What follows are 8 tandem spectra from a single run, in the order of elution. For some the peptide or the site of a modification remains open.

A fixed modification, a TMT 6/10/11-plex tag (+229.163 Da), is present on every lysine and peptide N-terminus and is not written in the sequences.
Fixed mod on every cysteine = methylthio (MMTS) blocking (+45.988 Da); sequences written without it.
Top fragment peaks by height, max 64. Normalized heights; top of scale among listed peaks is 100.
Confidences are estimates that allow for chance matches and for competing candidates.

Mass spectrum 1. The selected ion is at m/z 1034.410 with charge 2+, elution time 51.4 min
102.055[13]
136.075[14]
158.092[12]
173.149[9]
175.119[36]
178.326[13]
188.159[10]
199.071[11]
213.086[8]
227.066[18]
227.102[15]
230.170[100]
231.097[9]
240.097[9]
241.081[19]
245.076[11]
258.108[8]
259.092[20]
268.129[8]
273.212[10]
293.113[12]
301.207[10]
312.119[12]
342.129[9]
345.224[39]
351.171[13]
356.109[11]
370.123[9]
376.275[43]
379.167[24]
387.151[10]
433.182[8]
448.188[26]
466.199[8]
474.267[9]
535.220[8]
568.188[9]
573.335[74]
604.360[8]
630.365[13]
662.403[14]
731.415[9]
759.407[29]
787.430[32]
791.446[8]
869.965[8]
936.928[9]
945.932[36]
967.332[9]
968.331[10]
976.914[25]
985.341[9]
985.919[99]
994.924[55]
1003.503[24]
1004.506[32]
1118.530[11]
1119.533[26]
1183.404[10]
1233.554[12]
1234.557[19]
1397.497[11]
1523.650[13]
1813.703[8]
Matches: {"CSS[Phospho]SDDDTDVDVEGLR": "55%", "CSSS[Phospho]DDDTDVDVEGLR": "40%"}
Peak identities for the first candidate:
102.055[13] immonium E
136.075[14] unknown
158.092[12] y1-17
173.149[9] unknown
175.119[36] y1
178.326[13] unknown
188.159[10] unknown
199.071[11] unknown
213.086[8] unknown
227.066[18] unknown
227.102[15] unknown
230.170[100] tag ion
231.097[9] unknown
240.097[9] unknown
241.081[19] unknown
245.076[11] unknown
258.108[8] unknown
259.092[20] unknown
268.129[8] unknown
273.212[10] unknown
293.113[12] unknown
301.207[10] unknown
312.119[12] unknown
342.129[9] unknown
345.224[39] y3
351.171[13] a1
356.109[11] unknown
370.123[9] unknown
376.275[43] unknown
379.167[24] b1
387.151[10] unknown
433.182[8] unknown
448.188[26] b2-18
466.199[8] b2
474.267[9] y4
535.220[8] b3-98
568.188[9] unknown
573.335[74] y5
604.360[8] unknown
630.365[13] unknown
662.403[14] unknown
731.415[9] unknown
759.407[29] unknown
787.430[32] y7
791.446[8] unknown
869.965[8] unknown
936.928[9] unknown
945.932[36] unknown
967.332[9] b7-98
968.331[10] b7-98 M+1
976.914[25] unknown
985.341[9] unknown
985.919[99] unknown
994.924[55] unknown
1003.503[24] y9
1004.506[32] unknown
1118.530[11] y10
1119.533[26] unknown
1183.404[10] b9-98
1233.554[12] y11
1234.557[19] unknown
1397.497[11] b11-98
1523.650[13] unknown
1813.703[8] unknown

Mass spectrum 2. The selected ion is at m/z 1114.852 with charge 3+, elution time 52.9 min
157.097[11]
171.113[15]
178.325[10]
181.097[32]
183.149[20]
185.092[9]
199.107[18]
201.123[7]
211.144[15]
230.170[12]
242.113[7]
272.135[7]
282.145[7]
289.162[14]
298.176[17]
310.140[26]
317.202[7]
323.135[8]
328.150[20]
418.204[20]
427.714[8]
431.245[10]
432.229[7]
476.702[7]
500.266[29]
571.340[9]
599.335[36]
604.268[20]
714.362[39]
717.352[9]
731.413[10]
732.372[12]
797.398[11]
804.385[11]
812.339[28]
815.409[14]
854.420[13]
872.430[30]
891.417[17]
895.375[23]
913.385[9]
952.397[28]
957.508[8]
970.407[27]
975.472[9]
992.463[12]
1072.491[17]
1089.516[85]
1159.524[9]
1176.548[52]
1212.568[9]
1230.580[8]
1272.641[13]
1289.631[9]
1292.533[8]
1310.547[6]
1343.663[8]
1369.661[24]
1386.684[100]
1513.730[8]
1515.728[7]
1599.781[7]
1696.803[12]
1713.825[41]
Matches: {"SNS[Phospho]VDTGPSSSLSTPTEPLSPTSSLGEERN": "99%"}
Peak identities:
157.097[11] int PS-28
171.113[15] int LG
178.325[10] unknown
181.097[32] int TP-18
183.149[20] int PL-28
185.092[9] int PS
199.107[18] int TP
201.123[7] int SL
211.144[15] int PL
230.170[12] tag ion
242.113[7] int GPS
272.135[7] y2-17
282.145[7] unknown
289.162[14] y2
298.176[17] int PLS
310.140[26] int PTE-18
317.202[7] b1
323.135[8] unknown
328.150[20] int PTE
418.204[20] y3
427.714[8] unknown
431.245[10] b2
432.229[7] unknown
476.702[7] unknown
500.266[29] b3-98
571.340[9] unknown
599.335[36] b4-98
604.268[20] y5
714.362[39] b5-98
717.352[9] y6
731.413[10] unknown
732.372[12] unknown
797.398[11] unknown
804.385[11] y7
812.339[28] b5
815.409[14] b6-98
854.420[13] unknown
872.430[30] b7-98
891.417[17] y8
895.375[23] b6-18
913.385[9] b6
952.397[28] b7-18
957.508[8] unknown
970.407[27] b7
975.472[9] unknown
992.463[12] y9
1072.491[17] y10-17
1089.516[85] y10
1159.524[9] y11-17
1176.548[52] y11
1212.568[9] unknown
1230.580[8] b11-98
1272.641[13] unknown
1289.631[9] y12
1292.533[8] unknown
1310.547[6] b11-18
1343.663[8] b12-98
1369.661[24] y13-17
1386.684[100] y13
1513.730[8] unknown
1515.728[7] y14
1599.781[7] unknown
1696.803[12] y16-17
1713.825[41] y16

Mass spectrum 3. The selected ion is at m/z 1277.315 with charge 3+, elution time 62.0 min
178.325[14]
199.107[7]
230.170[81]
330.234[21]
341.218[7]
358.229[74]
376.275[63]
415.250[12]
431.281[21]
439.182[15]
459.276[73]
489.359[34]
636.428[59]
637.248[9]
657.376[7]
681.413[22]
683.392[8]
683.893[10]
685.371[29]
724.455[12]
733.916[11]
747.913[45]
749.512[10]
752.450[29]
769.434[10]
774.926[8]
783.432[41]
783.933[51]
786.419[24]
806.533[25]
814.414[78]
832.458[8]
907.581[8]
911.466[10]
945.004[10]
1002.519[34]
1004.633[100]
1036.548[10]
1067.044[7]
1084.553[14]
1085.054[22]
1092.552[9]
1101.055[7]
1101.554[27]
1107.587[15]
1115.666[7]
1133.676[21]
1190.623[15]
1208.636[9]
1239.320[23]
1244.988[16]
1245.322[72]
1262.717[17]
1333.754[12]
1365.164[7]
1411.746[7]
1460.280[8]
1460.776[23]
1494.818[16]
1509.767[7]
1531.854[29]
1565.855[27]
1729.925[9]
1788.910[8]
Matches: {"QTPEEPPKEAPPEDQS[Phospho]PTAEEPTGIFLK": "99%"}
Peak identities:
178.325[14] unknown
199.107[7] int TP
230.170[81] tag ion
330.234[21] a1
341.218[7] unknown
358.229[74] b1
376.275[63] y1
415.250[12] unknown
431.281[21] a2
439.182[15] int PPED
459.276[73] b2
489.359[34] y2
636.428[59] y3
637.248[9] unknown
657.376[7] a4
681.413[22] int EPPK
683.392[8] b8^2
683.893[10] b8^2 M+1
685.371[29] b4
724.455[12] unknown
733.916[11] unknown
747.913[45] b9^2
749.512[10] y4
752.450[29] int PPKEA
769.434[10] unknown
774.926[8] unknown
783.432[41] b10^2
783.933[51] b10^2 M+1
786.419[24] a5
806.533[25] y5
814.414[78] b5
832.458[8] unknown
907.581[8] y6
911.466[10] b6
945.004[10] b13^2
1002.519[34] b14^2
1004.633[100] y7
1036.548[10] unknown
1067.044[7] unknown
1084.553[14] unknown
1085.054[22] unknown
1092.552[9] unknown
1101.055[7] b16-98^2
1101.554[27] unknown
1107.587[15] unknown
1115.666[7] y8-18
1133.676[21] y8
1190.623[15] unknown
1208.636[9] unknown
1239.320[23] unknown
1244.988[16] unknown
1245.322[72] unknown
1262.717[17] y9
1333.754[12] y10
1365.164[7] unknown
1411.746[7] unknown
1460.280[8] unknown
1460.776[23] unknown
1494.818[16] b9
1509.767[7] unknown
1531.854[29] y12
1565.855[27] b10
1729.925[9] unknown
1788.910[8] unknown

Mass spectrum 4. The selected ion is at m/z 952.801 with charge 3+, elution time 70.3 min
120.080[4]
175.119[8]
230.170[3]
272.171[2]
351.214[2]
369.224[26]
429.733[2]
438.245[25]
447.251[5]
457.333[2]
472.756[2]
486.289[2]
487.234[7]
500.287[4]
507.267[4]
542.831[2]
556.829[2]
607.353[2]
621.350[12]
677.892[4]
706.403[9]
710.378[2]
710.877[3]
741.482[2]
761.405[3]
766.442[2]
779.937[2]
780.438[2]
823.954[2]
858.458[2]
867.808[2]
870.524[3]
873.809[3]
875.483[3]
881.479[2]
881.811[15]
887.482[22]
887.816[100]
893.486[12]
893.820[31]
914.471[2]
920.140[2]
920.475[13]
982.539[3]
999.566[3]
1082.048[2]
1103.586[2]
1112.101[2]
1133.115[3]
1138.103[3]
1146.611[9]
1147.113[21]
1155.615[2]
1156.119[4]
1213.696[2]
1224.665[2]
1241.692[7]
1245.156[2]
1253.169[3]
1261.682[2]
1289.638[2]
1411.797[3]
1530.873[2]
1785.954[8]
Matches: {"LRLEEELELGFSAS[Phospho]PPSRS[Phospho]PPR": "90%", "LRLEEELELGFS[Phospho]ASPPSRS[Phospho]PPR": "5%"}
Peak identities for the first candidate:
120.080[4] immonium F
175.119[8] y1
230.170[3] tag ion
272.171[2] y2
351.214[2] y3-18
369.224[26] y3
429.733[2] unknown
438.245[25] y4-98
447.251[5] unknown
457.333[2] unknown
472.756[2] unknown
486.289[2] unknown
487.234[7] y8^2
500.287[4] b6^2
507.267[4] unknown
542.831[2] unknown
556.829[2] b7^2
607.353[2] unknown
621.350[12] b8^2
677.892[4] b9^2
706.403[9] b10^2
710.378[2] unknown
710.877[3] unknown
741.482[2] b4
761.405[3] unknown
766.442[2] unknown
779.937[2] b11^2
780.438[2] b11^2 M+1
823.954[2] unknown
858.458[2] unknown
867.808[2] unknown
870.524[3] b5
873.809[3] unknown
875.483[3] y8-98
881.479[2] unknown
881.811[15] unknown
887.482[22] unknown
887.816[100] unknown
893.486[12] b14-98^2
893.820[31] unknown
914.471[2] unknown
920.140[2] p-98^3
920.475[13] unknown
982.539[3] b6-17
999.566[3] b6
1082.048[2] unknown
1103.586[2] unknown
1112.101[2] b18-98^2
1133.115[3] unknown
1138.103[3] unknown
1146.611[9] unknown
1147.113[21] unknown
1155.615[2] unknown
1156.119[4] unknown
1213.696[2] a8
1224.665[2] b8-17
1241.692[7] b8
1245.156[2] unknown
1253.169[3] unknown
1261.682[2] unknown
1289.638[2] unknown
1411.797[3] b10
1530.873[2] unknown
1785.954[8] b14-98

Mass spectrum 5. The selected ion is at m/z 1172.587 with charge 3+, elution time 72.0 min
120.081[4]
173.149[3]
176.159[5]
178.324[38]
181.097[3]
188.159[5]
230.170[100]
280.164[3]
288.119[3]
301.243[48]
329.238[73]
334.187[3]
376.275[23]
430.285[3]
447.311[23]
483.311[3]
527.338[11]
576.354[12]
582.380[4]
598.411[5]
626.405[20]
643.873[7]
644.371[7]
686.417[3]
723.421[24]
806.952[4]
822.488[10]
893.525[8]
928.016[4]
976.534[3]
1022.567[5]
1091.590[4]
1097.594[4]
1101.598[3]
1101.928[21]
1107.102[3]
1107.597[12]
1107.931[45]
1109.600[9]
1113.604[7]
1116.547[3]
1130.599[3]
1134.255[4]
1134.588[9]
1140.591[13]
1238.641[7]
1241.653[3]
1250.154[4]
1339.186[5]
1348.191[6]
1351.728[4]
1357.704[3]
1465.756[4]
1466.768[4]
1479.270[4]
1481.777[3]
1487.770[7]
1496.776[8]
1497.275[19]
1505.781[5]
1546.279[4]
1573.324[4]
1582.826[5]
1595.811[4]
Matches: {"VPTVPPRPGSS[Phospho]LSGS[Phospho]IENLESEAVFEAK": "30%", "VPTVPPRPGSS[Phospho]LS[Phospho]GSIENLESEAVFEAK": "25%", "VPTVPPRPGS[Phospho]SLSGS[Phospho]IENLESEAVFEAK": "20%", "VPTVPPRPGS[Phospho]SLS[Phospho]GSIENLESEAVFEAK": "20%"}
Peak identities for the first candidate:
120.081[4] immonium F
173.149[3] unknown
176.159[5] unknown
178.324[38] unknown
181.097[3] unknown
188.159[5] unknown
230.170[100] tag ion
280.164[3] y3-17^2
288.119[3] int SEA
301.243[48] a1
329.238[73] b1
334.187[3] unknown
376.275[23] y1
430.285[3] y2-17
447.311[23] y2
483.311[3] unknown
527.338[11] b3
576.354[12] y3
582.380[4] unknown
598.411[5] a4
626.405[20] b4
643.873[7] b11-98^2
644.371[7] b11-98^2 M+1
686.417[3] unknown
723.421[24] y4
806.952[4] unknown
822.488[10] y5
893.525[8] y6
928.016[4] unknown
976.534[3] unknown
1022.567[5] y7
1091.590[4] y8-18
1097.594[4] unknown
1101.598[3] unknown
1101.928[21] unknown
1107.102[3] unknown
1107.597[12] unknown
1107.931[45] unknown
1109.600[9] y8
1113.604[7] unknown
1116.547[3] unknown
1130.599[3] unknown
1134.255[4] unknown
1134.588[9] unknown
1140.591[13] unknown
1238.641[7] y9
1241.653[3] unknown
1250.154[4] unknown
1339.186[5] unknown
1348.191[6] unknown
1351.728[4] y10
1357.704[3] unknown
1465.756[4] y11
1466.768[4] y11 M+1
1479.270[4] unknown
1481.777[3] unknown
1487.770[7] unknown
1496.776[8] unknown
1497.275[19] unknown
1505.781[5] unknown
1546.279[4] unknown
1573.324[4] unknown
1582.826[5] unknown
1595.811[4] unknown

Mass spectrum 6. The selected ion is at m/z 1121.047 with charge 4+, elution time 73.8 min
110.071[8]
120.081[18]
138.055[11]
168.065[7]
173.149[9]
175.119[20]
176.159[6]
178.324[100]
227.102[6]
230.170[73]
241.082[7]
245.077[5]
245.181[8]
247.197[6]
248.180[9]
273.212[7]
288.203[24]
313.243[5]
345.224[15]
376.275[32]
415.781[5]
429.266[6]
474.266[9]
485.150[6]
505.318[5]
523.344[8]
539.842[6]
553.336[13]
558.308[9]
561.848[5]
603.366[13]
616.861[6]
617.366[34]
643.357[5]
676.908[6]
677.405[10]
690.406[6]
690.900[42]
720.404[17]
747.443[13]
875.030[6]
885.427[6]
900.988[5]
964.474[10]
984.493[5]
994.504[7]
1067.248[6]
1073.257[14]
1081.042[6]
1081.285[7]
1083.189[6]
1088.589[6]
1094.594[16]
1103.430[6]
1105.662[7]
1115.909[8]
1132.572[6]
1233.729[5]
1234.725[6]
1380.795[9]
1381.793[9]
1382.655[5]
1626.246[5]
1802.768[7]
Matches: {"KIEFEQFLPMMQAIS[Phospho]NNKDQGGY[Phospho]EDFVEGLR": "90%"}
Peak identities:
110.071[8] unknown
120.081[18] immonium F
138.055[11] unknown
168.065[7] unknown
173.149[9] unknown
175.119[20] y1
176.159[6] unknown
178.324[100] unknown
227.102[6] unknown
230.170[73] tag ion
241.082[7] unknown
245.077[5] unknown
245.181[8] unknown
247.197[6] unknown
248.180[9] unknown
273.212[7] unknown
288.203[24] y2
313.243[5] unknown
345.224[15] y3
376.275[32] unknown
415.781[5] unknown
429.266[6] unknown
474.266[9] y4
485.150[6] unknown
505.318[5] unknown
523.344[8] unknown
539.842[6] unknown
553.336[13] b5^2
558.308[9] unknown
561.848[5] unknown
603.366[13] unknown
616.861[6] unknown
617.366[34] b6^2
643.357[5] unknown
676.908[6] unknown
677.405[10] unknown
690.406[6] unknown
690.900[42] b7^2
720.404[17] y6
747.443[13] b8^2
875.030[6] unknown
885.427[6] unknown
900.988[5] unknown
964.474[10] y8
984.493[5] unknown
994.504[7] unknown
1067.248[6] unknown
1073.257[14] unknown
1081.042[6] unknown
1081.285[7] unknown
1083.189[6] unknown
1088.589[6] unknown
1094.594[16] unknown
1103.430[6] unknown
1105.662[7] b5
1115.909[8] unknown
1132.572[6] unknown
1233.729[5] b6
1234.725[6] b6 M+1
1380.795[9] b7
1381.793[9] b7 M+1
1382.655[5] unknown
1626.246[5] unknown
1802.768[7] unknown

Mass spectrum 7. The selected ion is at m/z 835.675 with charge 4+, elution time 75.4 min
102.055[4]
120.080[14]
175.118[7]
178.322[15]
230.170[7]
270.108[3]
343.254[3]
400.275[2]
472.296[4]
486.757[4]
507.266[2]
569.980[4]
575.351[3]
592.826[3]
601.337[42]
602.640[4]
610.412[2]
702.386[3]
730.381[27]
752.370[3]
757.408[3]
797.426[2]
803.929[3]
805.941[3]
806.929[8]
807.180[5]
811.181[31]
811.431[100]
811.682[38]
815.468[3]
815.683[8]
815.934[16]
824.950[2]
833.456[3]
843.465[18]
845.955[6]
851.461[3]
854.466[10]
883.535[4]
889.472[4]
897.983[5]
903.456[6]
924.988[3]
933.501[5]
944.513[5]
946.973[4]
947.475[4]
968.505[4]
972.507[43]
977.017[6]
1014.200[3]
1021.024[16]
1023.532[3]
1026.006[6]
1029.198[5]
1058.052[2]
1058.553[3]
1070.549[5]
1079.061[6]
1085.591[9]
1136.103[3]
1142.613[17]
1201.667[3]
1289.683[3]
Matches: {"LEEELELGFSASPPSRS[Phospho]PPRFELSSLR": "80%", "LEEELELGFSASPPS[Phospho]RSPPRFELSSLR": "20%"}
Peak identities for the first candidate:
102.055[4] immonium E
120.080[14] immonium F
175.118[7] y1
178.322[15] unknown
230.170[7] tag ion
270.108[3] unknown
343.254[3] b1
400.275[2] unknown
472.296[4] b2
486.757[4] unknown
507.266[2] unknown
569.980[4] unknown
575.351[3] y5
592.826[3] y10-17^2
601.337[42] b3
602.640[4] y15^3
610.412[2] unknown
702.386[3] a4
730.381[27] b4
752.370[3] y20^3
757.408[3] y13-98^2
797.426[2] unknown
803.929[3] unknown
805.941[3] y14-98^2
806.929[8] unknown
807.180[5] unknown
811.181[31] p-98^4
811.431[100] p-98^4 M+1
811.682[38] p-98^4 M+2
815.468[3] a5
815.683[8] unknown
815.934[16] unknown
824.950[2] unknown
833.456[3] y7-18
843.465[18] b5
845.955[6] unknown
851.461[3] y7
854.466[10] y15-98^2
883.535[4] unknown
889.472[4] unknown
897.983[5] y16-98^2
903.456[6] y15^2
924.988[3] unknown
933.501[5] y17-98^2
944.513[5] a6
946.973[4] y16^2
947.475[4] y16^2 M+1
968.505[4] unknown
972.507[43] b6
977.017[6] y18-98^2
1014.200[3] unknown
1021.024[16] b17-98^2
1023.532[3] unknown
1026.006[6] y18^2
1029.198[5] unknown
1058.052[2] unknown
1058.553[3] unknown
1070.549[5] unknown
1079.061[6] y20-98^2
1085.591[9] b7
1136.103[3] unknown
1142.613[17] b8
1201.667[3] y10
1289.683[3] b9

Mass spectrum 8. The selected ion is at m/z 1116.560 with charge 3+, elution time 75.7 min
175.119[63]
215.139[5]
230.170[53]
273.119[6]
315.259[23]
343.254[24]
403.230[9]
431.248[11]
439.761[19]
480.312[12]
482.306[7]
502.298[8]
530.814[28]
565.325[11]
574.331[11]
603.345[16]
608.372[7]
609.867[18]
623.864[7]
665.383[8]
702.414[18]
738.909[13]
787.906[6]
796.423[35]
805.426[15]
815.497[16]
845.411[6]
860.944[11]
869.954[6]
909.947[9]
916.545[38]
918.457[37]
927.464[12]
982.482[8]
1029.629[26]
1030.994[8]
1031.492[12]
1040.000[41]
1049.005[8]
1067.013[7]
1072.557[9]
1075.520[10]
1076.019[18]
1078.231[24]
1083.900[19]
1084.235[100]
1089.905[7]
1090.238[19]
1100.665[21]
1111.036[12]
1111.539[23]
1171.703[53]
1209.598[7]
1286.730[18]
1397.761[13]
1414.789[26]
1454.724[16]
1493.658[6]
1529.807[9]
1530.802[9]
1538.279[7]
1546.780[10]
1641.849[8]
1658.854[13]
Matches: {"IHQNRLS[Phospho]SVTEDEDQDAALTIVTVLDR": "95%"}
Peak identities:
175.119[63] y1
215.139[5] int LT
230.170[53] tag ion
273.119[6] y2-17
315.259[23] a1
343.254[24] b1
403.230[9] y3
431.248[11] b5-17^2
439.761[19] b5^2
480.312[12] b2
482.306[7] unknown
502.298[8] y4
530.814[28] b7-98^2
565.325[11] unknown
574.331[11] b8-98^2
603.345[16] y5
608.372[7] b3
609.867[18] unknown
623.864[7] b9-98^2
665.383[8] unknown
702.414[18] y6
738.909[13] b11-98^2
787.906[6] unknown
796.423[35] b12-98^2
805.426[15] unknown
815.497[16] y7
845.411[6] b12^2
860.944[11] b13-98^2
869.954[6] unknown
909.947[9] unknown
916.545[38] y8
918.457[37] b14-98^2
927.464[12] unknown
982.482[8] b15-98^2
1029.629[26] y9
1030.994[8] unknown
1031.492[12] unknown
1040.000[41] b16-98^2
1049.005[8] unknown
1067.013[7] unknown
1072.557[9] unknown
1075.520[10] b17-98^2
1076.019[18] b17-98^2 M+1
1078.231[24] unknown
1083.900[19] p-98^3
1084.235[100] unknown
1089.905[7] unknown
1090.238[19] unknown
1100.665[21] y10
1111.036[12] b18-98^2
1111.539[23] b18-98^2 M+1
1171.703[53] y11
1209.598[7] unknown
1286.730[18] y12
1397.761[13] y13-17
1414.789[26] y13
1454.724[16] unknown
1493.658[6] unknown
1529.807[9] y14
1530.802[9] y14 M+1
1538.279[7] b26-98^2
1546.780[10] unknown
1641.849[8] unknown
1658.854[13] y15

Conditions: The biological material was derived from Mus musculus. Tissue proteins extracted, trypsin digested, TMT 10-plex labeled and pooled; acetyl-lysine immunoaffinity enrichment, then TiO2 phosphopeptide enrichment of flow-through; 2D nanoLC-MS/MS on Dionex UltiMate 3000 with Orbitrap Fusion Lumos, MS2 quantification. Experimental condition: strain: C57BL/6J; material: quadriceps muscle; extract: TiO2 phosphopeptide enrichment (acetyl-lysine flow-through); sex: female; mixed groups: young, aged, aged + Corylin, pooled reference. Enzymatic digestion was performed using trypsin. Mass spectrometer: Orbitrap Fusion Lumos.